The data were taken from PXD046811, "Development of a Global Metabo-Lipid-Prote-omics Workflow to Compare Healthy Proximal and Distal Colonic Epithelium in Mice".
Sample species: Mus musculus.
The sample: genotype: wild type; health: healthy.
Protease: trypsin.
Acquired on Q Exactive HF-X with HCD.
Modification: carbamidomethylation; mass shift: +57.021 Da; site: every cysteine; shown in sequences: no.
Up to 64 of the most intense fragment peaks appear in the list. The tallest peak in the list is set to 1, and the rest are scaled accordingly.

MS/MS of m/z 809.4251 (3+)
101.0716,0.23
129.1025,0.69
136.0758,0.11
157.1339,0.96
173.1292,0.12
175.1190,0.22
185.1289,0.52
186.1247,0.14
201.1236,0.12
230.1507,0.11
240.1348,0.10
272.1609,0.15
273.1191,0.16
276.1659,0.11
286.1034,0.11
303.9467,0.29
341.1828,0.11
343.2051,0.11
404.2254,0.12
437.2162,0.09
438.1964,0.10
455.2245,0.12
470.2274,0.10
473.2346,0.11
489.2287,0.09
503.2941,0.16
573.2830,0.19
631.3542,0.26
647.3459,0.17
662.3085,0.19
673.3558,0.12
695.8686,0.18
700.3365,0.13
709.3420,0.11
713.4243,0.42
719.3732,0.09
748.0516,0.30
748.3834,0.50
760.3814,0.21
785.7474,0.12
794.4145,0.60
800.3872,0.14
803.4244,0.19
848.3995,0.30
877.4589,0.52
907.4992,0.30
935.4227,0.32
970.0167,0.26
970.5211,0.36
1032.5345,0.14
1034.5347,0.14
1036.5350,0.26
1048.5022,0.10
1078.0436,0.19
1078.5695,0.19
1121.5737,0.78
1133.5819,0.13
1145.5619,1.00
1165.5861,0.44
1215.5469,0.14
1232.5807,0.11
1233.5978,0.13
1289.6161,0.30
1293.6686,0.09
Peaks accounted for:
175.1190 → y1 +R
276.1659 → y2 +T
503.2941 → y4 +NL
631.3542 → y5 +Q
794.4145 → y6 +Y
907.4992 → y7 +L
1036.5350 → y8 +E
1165.5861 → y9 +E
1293.6686 → y10 +K
647.3459 → y10^2
877.4589 → y14^2
970.0167 → y16^2 +GK
1034.5347 → y17^2 +E
1078.0436 → y18^2 +S
1121.5737 → y19^2 +S
748.0516 → y19^3
785.7474 → y20^3 +L
185.1289 → b2 +AL
272.1609 → b3 +S
673.3558 → b7
1032.5345 → b10 +PYV
1133.5819 → b11 +T
695.8686 → b13^2 +KE
760.3814 → b14^2 +E
186.1247 → y3-H2O^2
341.1828 → b4-H2O
470.2274 → b5-H2O
157.1339 → a2
803.4244 → p-H2O^3
173.1292 → internal LS-CO
201.1236 → internal LS
230.1507 → internal TK
101.0716 → immonium Q
136.0758 → immonium Y
748.3834 → y19^3+i
970.5211 → y16^2+i
Best hit: ALSSEGKPYVTKEELYQNLTR
ID confidence: 99%
Modifications: none | Molecular formula: C107H172N28O36 | Monoisotopic mass: 2425.2489 Da | Precursor mass error: +1.9 ppm | Cleavages seen: 16 of 20 | From protein: Spectrin alpha chain, non-erythrocytic 1 (Sptan1, P16546) | Protein positions: 2415-2435 | Taxon: Mus musculus | Observed mass: 2425.253 Da